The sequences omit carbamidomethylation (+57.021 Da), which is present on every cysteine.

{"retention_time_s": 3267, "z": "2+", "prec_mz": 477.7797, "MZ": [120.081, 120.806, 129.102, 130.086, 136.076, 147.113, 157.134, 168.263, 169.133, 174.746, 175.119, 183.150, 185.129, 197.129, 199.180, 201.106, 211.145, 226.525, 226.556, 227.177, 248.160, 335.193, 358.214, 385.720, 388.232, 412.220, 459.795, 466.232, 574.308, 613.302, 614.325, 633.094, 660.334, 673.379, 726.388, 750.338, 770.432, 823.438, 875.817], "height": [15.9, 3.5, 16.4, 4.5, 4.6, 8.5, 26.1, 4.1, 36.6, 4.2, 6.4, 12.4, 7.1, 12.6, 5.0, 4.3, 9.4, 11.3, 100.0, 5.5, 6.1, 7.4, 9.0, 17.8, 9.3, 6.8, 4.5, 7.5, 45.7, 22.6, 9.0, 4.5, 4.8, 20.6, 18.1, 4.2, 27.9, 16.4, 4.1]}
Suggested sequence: AIPVWNVR
Est. probability: 99%
Modifications: none
Calculated mass: 953.5447 Da
Precursor mass error: +0.2 ppm
Precursor neutral mass: 953.545 Da
Assigned peaks: a2 (157.134); y1 (175.119); b2 (185.129); y6++ (385.720); y3 (388.232); y4 (574.308); y5 (673.379); y6 (770.432)

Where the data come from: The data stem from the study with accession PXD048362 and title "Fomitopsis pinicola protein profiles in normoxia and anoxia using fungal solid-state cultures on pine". Organism of origin: Fomitopsis pinicola. Protease: trypsin. Analysis was carried out on Orbitrap Exploris 480.